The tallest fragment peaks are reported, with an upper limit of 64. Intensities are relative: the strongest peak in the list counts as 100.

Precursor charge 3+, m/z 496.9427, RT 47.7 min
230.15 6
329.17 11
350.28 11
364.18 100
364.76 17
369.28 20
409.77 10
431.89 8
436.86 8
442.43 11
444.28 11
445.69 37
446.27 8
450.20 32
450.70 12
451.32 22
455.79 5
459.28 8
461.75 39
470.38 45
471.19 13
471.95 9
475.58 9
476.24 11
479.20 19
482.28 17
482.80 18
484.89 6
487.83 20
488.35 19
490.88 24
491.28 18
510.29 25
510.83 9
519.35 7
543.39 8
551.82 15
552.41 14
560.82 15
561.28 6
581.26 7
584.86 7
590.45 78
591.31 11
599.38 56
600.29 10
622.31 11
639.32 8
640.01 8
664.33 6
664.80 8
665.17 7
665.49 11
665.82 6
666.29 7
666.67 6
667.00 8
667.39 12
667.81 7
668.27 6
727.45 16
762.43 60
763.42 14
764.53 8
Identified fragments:
m/z 364.18: b4²⁺
m/z 369.28: y3
m/z 436.86: b5-H2O²⁺
m/z 445.69: b5²⁺
m/z 450.20: y7²⁺
m/z 470.38: y4
m/z 471.19: y4 isotope
m/z 510.29: b6²⁺
m/z 519.35: b2
m/z 560.82: b7²⁺
m/z 590.45: b3
m/z 591.31: b3 isotope
m/z 599.38: y5
m/z 600.29: y5 isotope
m/z 727.45: b4
m/z 762.43: y6
m/z 763.42: y6 isotope
Possible identities:
#1 (+304.21)-TLAHYETPPR 99%
PTMs: a TMTpro tag on the N-terminus; Cleavages seen: 6 of 9; Protein: Transcriptional regulator, MarR family (KY5_0519, A0A291Q205); Location: 44-53; Precursor neutral mass: 1487.806 Da

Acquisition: This sample is of Streptomyces formicae origin. Proteins were subjected to digestion with trypsin. Spectra from Orbitrap Eclipse, fragmentation method CID. Fragment m/z values are accurate only to about 0.5.